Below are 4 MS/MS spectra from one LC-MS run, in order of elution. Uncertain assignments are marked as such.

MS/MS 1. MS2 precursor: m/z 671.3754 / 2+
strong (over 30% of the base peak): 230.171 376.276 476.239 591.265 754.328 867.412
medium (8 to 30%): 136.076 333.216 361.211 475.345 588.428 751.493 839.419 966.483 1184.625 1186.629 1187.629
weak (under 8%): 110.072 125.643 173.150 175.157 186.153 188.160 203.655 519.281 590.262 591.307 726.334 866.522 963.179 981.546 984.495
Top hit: [TMT6plex]-MDDYLVK[TMT6plex], 99%
Labelled peaks:
136.076 → imm Y
230.171 → tag ion
333.216 → a1
361.211 → b1
376.276 → y1
475.345 → y2
476.239 → b2
588.428 → y3
591.265 → b3
726.334 → a4
751.493 → y4
754.328 → b4
839.419 → a5
866.522 → y5
867.412 → b5
966.483 → b6
981.546 → y6

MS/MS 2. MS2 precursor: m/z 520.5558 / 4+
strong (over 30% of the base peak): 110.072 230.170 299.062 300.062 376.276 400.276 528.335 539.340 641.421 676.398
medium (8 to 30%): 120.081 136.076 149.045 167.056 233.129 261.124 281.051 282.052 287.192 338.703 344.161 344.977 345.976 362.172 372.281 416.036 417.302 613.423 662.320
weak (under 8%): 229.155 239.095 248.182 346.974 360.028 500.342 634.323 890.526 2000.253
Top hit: [TMT6plex]-GIQIVTSPYTIHYK[TMT6plex] isolated at M+1, 99%
Labelled peaks:
110.072 → imm H
136.076 → imm Y
230.170 → tag ion
233.129 → int. PY-28
261.124 → int. PY
287.192 → b1
338.703 → y3(2+)
344.161 → int. PYT-18
362.172 → int. PYT
372.281 → a2
376.276 → y1
400.276 → b2
500.342 → a3
528.335 → b3
539.340 → y2
613.423 → a4
641.421 → b4
676.398 → y3
890.526 → y5

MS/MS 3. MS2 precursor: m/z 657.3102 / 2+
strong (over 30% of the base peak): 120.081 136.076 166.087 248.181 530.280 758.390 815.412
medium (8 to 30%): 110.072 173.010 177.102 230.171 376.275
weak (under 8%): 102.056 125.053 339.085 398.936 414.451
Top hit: [TMT6plex]-NEGLDGFEGF, 75%
Labelled peaks:
102.056 → imm E
120.081 → imm F
166.087 → y1
230.171 → tag ion
530.280 → b3
758.390 → b5
815.412 → b6

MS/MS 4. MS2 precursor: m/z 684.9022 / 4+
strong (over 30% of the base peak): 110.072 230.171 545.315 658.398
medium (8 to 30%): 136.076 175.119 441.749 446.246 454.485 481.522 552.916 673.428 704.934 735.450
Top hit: [TMT6plex]-DTVIHSYLGIPFAK[TMT6plex]PPVGPLR isolated at M+1, 90%
Labelled peaks:
110.072 → imm H
136.076 → imm Y
175.119 → y1
230.171 → tag ion
441.749 → b6(2+)
446.246 → b2
545.315 → b3
658.398 → b4
673.428 → int. PFAK[TMT6plex]
735.450 → y7

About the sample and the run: Sample species: Danio rerio. Sample conditions: material: liver; time: 21 days exposure. Enzymatic digestion was performed using trypsin. Mass spectrometer used: Q Exactive.